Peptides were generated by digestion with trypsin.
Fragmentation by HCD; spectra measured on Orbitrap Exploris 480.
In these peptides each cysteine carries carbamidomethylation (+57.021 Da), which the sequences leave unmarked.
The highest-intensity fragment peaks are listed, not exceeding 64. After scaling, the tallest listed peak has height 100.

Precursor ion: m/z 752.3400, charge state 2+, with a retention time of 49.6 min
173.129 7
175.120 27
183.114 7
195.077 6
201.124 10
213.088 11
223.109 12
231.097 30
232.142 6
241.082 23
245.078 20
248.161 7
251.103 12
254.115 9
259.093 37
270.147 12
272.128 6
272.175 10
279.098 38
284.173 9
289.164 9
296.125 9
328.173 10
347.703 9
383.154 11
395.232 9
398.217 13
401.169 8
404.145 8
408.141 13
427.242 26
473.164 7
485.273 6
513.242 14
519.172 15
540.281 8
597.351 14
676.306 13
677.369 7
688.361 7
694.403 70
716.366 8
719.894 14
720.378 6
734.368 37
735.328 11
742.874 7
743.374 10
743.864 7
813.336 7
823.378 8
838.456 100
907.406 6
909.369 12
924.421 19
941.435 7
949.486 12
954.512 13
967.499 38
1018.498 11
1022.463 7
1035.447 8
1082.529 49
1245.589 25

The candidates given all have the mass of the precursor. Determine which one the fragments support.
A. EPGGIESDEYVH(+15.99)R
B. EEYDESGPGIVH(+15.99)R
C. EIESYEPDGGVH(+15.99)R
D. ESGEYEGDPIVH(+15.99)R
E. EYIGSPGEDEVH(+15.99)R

B, i.e. EEYDESGPGIVH(+15.99)R. b and y ions that find a matching peak: 3 for A, 11 for B, 3 for C, 3 for D and 3 for E.

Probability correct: 90%
Ions assigned: y(8) at 838.456; y(6) at 694.403; y(10) at 1082.529; y(9) at 967.499; int. YD at 279.098; b(2) at 259.093; a(2) at 231.097; y(1) at 175.120; y(3) at 427.242; y(11) at 1245.589; b(2)-H2O at 241.082; int. DE at 245.078; b(4)-H2O at 519.172; y(5) at 597.351; int. EYD at 408.141; int. YD-CO at 251.103; y(9)-H2O at 949.486; y(2) at 328.173; y(6)²⁺ at 347.703; b(3)-H2O at 404.145; y(6)-NH3 at 677.369